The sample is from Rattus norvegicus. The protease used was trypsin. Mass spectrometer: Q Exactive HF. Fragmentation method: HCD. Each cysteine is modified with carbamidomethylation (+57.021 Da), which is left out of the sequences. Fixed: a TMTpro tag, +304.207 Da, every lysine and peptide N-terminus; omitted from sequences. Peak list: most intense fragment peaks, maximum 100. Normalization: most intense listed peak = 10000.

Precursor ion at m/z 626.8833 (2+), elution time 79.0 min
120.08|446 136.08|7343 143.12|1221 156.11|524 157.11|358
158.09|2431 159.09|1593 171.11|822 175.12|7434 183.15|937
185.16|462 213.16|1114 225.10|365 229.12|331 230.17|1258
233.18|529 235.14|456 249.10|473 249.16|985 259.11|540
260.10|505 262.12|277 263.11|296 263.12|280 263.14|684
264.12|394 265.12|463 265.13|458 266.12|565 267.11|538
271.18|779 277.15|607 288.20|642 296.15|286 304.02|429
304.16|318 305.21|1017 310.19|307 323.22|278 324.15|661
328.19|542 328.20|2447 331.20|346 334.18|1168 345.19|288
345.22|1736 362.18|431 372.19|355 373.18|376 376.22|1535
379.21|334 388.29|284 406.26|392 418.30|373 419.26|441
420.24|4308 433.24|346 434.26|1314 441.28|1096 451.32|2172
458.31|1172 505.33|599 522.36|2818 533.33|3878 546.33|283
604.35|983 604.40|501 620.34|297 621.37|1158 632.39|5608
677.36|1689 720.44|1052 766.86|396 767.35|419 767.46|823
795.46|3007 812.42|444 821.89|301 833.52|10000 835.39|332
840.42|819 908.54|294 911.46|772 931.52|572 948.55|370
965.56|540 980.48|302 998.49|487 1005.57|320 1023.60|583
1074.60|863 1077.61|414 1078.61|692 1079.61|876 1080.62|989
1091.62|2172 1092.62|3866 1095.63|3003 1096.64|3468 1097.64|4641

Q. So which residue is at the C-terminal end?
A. R, that is, arginine.

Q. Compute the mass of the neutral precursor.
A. Taking the proton mass 1.00728 off the m/z and then multiplying by 2 gives 1251.752 Da.

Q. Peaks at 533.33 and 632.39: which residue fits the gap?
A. The observed gap, 99.06, agrees with the residue mass of valine (V), 99.07.

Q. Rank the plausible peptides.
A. DIVYIGLR 0.99

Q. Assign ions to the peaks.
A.
  833.52 y7
  175.12 y1
  136.08 imm. Y
  632.39 b3
  420.24 b1
  533.33 b2
  795.46 b4
  328.20 y3-NH3
  158.09 y1-NH3
  345.22 y3
  376.22 int IVY
  143.12 int IG-CO
  458.31 y4
  334.18 int YIG
  621.37 y5
  213.16 int IV
  441.28 y4-NH3
  720.44 y6
  305.21 intact tag
  249.16 int YI-CO
  604.35 y5-NH3
  767.46 a4
  171.11 int IG
  271.18 y2-NH3
  263.14 int VY
  288.20 y2
  277.15 int YI
  505.33 a2
  965.56 b6
  604.40 a3
  185.16 int IV-CO
  235.14 int VY-CO
  157.11 y1-H2O
  433.24 int VYIG
  908.54 b5

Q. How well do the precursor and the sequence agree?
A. The computed m/z is 626.8829; the error is therefore +0.7 ppm.

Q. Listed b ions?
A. b1, b2, b3, b4, b5 and b6.

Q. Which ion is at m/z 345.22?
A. That's y3 at m/z 345.22, in other words the last 3 residues (GLR), charge 1+.